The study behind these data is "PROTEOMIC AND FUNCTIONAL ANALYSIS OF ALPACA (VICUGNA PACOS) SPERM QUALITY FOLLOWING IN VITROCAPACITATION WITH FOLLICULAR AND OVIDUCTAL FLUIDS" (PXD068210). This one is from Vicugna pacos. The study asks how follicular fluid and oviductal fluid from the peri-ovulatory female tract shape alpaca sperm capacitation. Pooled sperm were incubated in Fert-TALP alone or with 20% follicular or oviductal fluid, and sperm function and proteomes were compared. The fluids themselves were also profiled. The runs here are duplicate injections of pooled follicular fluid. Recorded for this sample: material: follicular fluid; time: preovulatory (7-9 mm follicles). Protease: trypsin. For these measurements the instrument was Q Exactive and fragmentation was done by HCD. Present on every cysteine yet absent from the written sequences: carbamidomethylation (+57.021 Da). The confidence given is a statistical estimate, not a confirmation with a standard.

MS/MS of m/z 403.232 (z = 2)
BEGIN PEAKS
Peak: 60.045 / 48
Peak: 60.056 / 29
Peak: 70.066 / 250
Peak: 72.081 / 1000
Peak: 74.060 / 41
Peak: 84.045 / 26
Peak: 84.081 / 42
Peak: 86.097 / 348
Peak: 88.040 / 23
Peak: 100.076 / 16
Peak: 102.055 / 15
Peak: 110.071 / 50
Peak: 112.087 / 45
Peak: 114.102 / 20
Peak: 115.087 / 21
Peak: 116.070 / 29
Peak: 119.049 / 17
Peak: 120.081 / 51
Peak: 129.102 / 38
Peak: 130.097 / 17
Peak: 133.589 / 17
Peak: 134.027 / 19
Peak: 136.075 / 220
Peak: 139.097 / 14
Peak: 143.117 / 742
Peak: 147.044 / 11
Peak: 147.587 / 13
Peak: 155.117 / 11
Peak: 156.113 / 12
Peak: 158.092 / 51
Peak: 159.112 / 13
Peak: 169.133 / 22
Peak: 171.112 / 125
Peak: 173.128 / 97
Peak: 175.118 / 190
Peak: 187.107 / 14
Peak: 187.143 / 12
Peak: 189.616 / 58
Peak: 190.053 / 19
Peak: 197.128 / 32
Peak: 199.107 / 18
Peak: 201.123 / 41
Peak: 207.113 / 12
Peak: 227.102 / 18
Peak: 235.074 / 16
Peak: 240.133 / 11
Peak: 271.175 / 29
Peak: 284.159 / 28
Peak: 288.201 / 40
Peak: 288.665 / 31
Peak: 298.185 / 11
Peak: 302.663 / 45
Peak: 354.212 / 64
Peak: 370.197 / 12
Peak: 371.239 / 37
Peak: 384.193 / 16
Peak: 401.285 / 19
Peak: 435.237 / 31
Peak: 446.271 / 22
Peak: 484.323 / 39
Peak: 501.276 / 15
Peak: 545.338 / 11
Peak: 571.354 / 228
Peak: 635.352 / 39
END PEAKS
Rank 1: AVSLM[Oxidation]LR (prob. 30%)
Fragment ions:
72.081  Imm-V
143.117  a2
86.097  Imm-L/I
571.354  y5-64
175.118  y1
171.112  b2
173.128  internal SL-28
158.092  y1-17
60.045  Imm-S
112.087  Imm-R-17
201.123  internal SL
288.201  y2
484.323  y4-64
635.352  y5
371.239  y3-64
435.237  y3
271.175  y2-17
187.107  internal VS
159.112  internal VS-28
240.133  b3-18